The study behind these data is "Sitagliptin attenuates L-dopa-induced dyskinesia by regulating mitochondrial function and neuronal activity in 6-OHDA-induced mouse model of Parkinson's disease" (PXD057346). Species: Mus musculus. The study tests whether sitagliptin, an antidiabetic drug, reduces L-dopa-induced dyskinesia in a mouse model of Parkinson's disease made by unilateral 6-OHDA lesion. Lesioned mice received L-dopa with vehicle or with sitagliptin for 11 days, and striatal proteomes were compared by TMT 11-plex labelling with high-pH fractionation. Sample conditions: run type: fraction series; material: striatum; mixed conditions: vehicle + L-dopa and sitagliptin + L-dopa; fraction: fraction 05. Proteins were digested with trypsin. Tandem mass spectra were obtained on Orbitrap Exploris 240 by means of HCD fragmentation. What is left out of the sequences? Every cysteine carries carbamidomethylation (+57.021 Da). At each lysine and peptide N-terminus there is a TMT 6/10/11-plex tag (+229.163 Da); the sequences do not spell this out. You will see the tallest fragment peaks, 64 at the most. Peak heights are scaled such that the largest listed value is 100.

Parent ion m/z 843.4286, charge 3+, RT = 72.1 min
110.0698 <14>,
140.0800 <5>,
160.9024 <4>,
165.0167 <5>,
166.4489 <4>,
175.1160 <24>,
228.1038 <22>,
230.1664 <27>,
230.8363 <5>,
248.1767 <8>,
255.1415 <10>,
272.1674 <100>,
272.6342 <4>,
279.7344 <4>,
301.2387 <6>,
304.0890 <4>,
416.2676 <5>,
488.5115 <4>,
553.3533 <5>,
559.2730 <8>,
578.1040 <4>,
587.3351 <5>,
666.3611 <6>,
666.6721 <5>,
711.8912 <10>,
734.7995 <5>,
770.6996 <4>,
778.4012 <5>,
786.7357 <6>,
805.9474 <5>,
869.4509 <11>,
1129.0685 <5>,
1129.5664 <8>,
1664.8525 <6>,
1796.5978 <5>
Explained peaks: 175.1160 is y1, 230.1664 is whole tag, 255.1415 is y2-NH3, 272.1674 is y2, 301.2387 is a1, 416.2676 is b2, 666.3611 is b4, 711.8912 is b9(2+), 869.4509 is b11(2+), 1129.0685 is b15(2+), 1129.5664 is b15(2+) 13C
Likeliest peptide: VSYSLNGKDWEYIQDPR (prob. 90%)
Elemental formula: C109[13C]8H176N26[15N]2O34
Monoisotopic mass: 2527.3113 Da
Precursor mass error: -18.7 ppm
Intensity explained: 59%
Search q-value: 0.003
Protein's organism: Mus musculus